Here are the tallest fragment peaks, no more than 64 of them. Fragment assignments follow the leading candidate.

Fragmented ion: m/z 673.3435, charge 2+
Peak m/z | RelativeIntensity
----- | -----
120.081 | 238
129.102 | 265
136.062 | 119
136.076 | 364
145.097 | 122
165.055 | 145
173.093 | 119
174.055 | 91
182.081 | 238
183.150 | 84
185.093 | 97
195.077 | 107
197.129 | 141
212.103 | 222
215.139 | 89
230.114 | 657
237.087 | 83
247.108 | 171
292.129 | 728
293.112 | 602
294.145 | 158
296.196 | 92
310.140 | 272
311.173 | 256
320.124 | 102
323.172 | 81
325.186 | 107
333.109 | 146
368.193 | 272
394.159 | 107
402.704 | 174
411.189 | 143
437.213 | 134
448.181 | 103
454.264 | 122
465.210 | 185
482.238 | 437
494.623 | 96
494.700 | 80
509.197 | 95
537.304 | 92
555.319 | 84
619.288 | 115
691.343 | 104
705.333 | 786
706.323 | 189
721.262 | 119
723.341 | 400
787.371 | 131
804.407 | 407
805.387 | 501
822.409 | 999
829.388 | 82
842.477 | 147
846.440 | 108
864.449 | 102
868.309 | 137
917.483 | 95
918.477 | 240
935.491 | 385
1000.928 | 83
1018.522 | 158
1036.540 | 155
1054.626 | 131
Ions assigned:
m/z 182.08: y1+
m/z 310.14: y2+
m/z 411.19: y3+
m/z 864.45: y8+
m/z 212.10: b2+
m/z 311.17: b3+
m/z 368.19: b4+
m/z 482.24: b5+
m/z 723.34: b8+
m/z 822.41: b9+
m/z 935.49: b10+
m/z 1036.54: b11+
m/z 292.13: y2-H2O+
m/z 293.11: y2-NH3+
m/z 394.16: y3-NH3+
m/z 846.44: y8-H2O+
m/z 195.08: b2-NH3+
m/z 294.15: b3-NH3+
m/z 465.21: b5-NH3+
m/z 619.29: b7-NH3+
m/z 705.33: b8-H2O+
m/z 706.32: b8-NH3+
m/z 804.41: b9-H2O+
m/z 805.39: b9-NH3+
m/z 917.48: b10-H2O+
m/z 918.48: b10-NH3+
m/z 1018.52: b11-H2O+
m/z 197.13: int. PV
m/z 215.14: int. LT
m/z 230.11: int. TQ
m/z 454.26: int. PGSVL
m/z 136.08: Imm-Y
Best match: NPVGNPGSVLTQY, probability 0.99
Modified residues: none
Molecular formula: C59H92N16O20
Theoretical neutral mass: 1344.6674 Da
Precursor error: +3.8 ppm
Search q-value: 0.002
Observed mass: 1344.672 Da

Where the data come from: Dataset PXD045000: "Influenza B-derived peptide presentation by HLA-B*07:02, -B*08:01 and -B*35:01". The origin of the sample is Homo sapiens. Sample conditions: strain: C1R.B*35:01; material: B-lymphoblastoid cells; genotype: transfected with HLA-B*35:01; treatment: uninfected; extract: HLA class I peptides immunopurified with W6/32 antibody; fraction: pool 8. The peptides were not produced by a protease digestion step. Data acquired on Q Exactive.